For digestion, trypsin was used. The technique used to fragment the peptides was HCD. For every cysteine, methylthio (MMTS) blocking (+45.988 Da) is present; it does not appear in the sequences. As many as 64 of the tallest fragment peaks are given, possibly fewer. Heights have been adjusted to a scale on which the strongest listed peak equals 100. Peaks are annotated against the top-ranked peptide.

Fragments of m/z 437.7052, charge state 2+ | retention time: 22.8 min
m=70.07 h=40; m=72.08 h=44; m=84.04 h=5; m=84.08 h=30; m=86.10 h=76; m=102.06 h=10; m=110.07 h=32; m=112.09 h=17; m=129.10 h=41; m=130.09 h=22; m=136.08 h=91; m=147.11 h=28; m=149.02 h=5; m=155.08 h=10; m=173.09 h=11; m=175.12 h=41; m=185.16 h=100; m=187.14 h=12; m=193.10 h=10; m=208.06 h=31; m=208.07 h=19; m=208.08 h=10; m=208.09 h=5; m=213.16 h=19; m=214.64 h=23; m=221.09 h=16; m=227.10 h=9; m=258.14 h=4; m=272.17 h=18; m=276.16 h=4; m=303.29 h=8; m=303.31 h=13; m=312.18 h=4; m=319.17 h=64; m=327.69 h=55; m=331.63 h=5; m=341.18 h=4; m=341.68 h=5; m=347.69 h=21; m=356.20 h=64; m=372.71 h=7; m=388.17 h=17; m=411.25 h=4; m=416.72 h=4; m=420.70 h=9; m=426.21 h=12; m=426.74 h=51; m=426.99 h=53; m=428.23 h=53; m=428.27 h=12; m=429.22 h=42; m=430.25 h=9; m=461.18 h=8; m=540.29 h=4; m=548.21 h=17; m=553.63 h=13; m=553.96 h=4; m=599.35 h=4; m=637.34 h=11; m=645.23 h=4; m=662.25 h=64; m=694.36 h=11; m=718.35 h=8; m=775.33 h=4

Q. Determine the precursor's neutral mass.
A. Neutral mass = 2 × (m/z − 1.00728) = 873.396 Da.

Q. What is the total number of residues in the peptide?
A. The peptide is 7 residues long.

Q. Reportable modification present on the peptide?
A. Modifications to report: none.

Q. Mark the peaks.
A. 175.12 y1 +R, 312.18 y2 +H, 461.18 y3 +C, 548.21 y4 +S, 662.25 y5 +N, 331.63 y5^2, 775.33 y6 +I, 388.17 y6^2, 213.16 b2 +VI, 645.23 y5-NH3, 185.16 a2, 72.08 immonium V, 86.10 immonium L/I, 110.07 immonium H, 112.09 immonium R-NH3

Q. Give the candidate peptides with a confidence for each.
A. VINSCHR, probability 0.99

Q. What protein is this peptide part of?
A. T-complex protein 1 subunit epsilon (Cct5, P80316), residues 177 to 183.